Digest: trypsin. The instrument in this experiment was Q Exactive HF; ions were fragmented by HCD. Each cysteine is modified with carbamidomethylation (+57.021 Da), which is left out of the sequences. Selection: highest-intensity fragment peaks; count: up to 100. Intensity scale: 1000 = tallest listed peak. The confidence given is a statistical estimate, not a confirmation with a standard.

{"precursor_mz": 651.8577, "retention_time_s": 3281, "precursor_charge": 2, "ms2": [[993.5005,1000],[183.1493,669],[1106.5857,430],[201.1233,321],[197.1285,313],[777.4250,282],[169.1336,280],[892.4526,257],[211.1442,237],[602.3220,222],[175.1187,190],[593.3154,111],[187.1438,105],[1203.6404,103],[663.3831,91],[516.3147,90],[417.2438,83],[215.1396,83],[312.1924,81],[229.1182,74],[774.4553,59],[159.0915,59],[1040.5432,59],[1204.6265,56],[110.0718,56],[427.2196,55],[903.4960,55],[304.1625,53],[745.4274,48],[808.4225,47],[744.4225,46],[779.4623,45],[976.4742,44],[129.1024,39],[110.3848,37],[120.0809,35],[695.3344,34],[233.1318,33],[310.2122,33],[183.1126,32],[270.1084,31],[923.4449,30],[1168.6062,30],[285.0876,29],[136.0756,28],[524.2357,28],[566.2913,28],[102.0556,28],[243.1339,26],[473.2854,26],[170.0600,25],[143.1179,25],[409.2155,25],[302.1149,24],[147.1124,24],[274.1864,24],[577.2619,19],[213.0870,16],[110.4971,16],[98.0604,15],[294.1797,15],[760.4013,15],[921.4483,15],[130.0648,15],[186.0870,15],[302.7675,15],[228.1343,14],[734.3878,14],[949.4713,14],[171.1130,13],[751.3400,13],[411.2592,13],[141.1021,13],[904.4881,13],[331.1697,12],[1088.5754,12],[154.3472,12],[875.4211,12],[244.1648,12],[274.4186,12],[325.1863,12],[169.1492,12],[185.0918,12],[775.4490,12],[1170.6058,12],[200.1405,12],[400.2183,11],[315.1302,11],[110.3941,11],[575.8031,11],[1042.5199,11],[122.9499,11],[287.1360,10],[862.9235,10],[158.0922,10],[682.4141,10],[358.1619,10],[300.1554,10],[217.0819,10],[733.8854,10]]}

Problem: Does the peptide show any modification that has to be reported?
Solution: The answer is no.

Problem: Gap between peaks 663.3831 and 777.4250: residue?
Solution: The gap is 114.0419, which matches asparagine (N), residue mass 114.0429.

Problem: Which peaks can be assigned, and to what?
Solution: 175.12 is y1 +R, 304.16 is y2 +E, 417.24 is y3 +I, 516.31 is y4 +V, 663.38 is y5 +F, 777.43 is y6 +N, 892.45 is y7 +D, 993.50 is y8 +T, 1106.59 is y9 +I, 1203.64 is y10 +P, 602.32 is y10++, 197.13 is b2 +VP, 310.21 is b3 +I, 411.26 is b4 +T, 158.09 is y1-NH3, 287.14 is y2-NH3, 400.22 is y3-NH3, 760.40 is y6-NH3, 875.42 is y7-NH3, 976.47 is y8-NH3, 1088.58 is y9-H2O, 593.32 is y10-H2O++, 169.13 is a2, 183.15 is PI-CO internal, 187.14 is IT-CO internal, 211.14 is PI internal, 215.14 is IT internal, 217.08 is TD internal, 243.13 is IE internal, 294.18 is PIT-H2O internal, 312.19 is PIT internal, 427.22 is PITD internal, 102.06 is Imm-E, 120.08 is Imm-F

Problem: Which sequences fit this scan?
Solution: VPITDNFVIER
Est. probability: 99%